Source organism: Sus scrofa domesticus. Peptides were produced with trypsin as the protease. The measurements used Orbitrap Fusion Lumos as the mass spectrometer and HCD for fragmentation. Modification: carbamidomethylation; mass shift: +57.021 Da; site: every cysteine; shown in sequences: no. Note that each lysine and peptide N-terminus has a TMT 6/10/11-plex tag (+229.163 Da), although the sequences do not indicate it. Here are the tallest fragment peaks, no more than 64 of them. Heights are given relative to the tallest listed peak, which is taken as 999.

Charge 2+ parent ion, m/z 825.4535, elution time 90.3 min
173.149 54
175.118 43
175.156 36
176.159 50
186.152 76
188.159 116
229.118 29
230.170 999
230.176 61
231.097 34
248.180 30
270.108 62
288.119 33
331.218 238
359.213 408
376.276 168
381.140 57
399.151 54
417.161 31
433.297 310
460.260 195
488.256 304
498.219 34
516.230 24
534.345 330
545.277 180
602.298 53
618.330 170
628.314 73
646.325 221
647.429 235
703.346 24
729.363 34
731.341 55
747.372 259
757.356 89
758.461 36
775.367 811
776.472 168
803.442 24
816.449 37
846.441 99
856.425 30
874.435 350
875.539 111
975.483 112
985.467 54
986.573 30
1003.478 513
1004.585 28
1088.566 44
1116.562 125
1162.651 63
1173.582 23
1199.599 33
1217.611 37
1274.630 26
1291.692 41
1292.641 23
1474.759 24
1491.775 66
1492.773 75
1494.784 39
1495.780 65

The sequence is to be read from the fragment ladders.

The precursor sits at m/z 825.4535 with charge 2+, so the neutral mass is 1648.892 Da.

y series from the C-terminal end, starting value H2O + H+ (19.018):
y1 376.276: +357.258 = K(+229.16)
y2 433.297: +57.021 = G
y3 534.345: +101.048 = T
y4 647.429: +113.084 = L/I
y5 776.472: +129.043 = E
y6 875.539: +99.067 = V
y7 1004.585: +129.046 = E
y9 1162.651: +158.066 = tentatively A + S, or G + T, order unknown
y10 1291.692: +129.041 = E
How far from the last y ion to MH+? 358.21 = E with the terminal +229.16

For the b series, read from the N-terminus and start from a proton (1.007):
b1 359.213: +358.206 = E with the terminal +229.16
b2 488.256: +129.043 = E
b3 545.277: +57.021 = G
b4 646.325: +101.048 = T
b5 775.367: +129.042 = E
b6 874.435: +99.068 = V
b7 1003.478: +129.043 = E
b8 1116.562: +113.084 = L/I
b9 1217.611: +101.049 = T
b10 1274.630: +57.019 = G
MH+ minus water minus the last b ion: 357.26 = K(+229.16)

Sequence matched: EEGTEVELTGK (theoretical mass 1648.893 Da). Caveat: nothing in these steps tells L from I.

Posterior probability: 99%
Ion assignments:
mz,ion
376.276,y1
433.297,y2
534.345,y3
647.429,y4
776.472,y5
875.539,y6
1004.585,y7
1162.651,y9
1291.692,y10
359.213,b1
488.256,b2
545.277,b3
646.325,b4
775.367,b5
874.435,b6
1003.478,b7
1116.562,b8
1217.611,b9
1274.630,b10
758.461,y5-H2O
986.573,y7-H2O
628.314,b4-H2O
757.356,b5-H2O
856.425,b6-H2O
985.467,b7-H2O
1199.599,b9-H2O
331.218,a1
460.260,a2
618.330,a4
747.372,a5
846.441,a6
975.483,a7
1088.566,a8
816.449,p-H2O(2+)
229.118,int EV
231.097,int TE
270.108,int EGT-H2O
288.119,int EGT
417.161,int EGTE
230.170,cleaved tag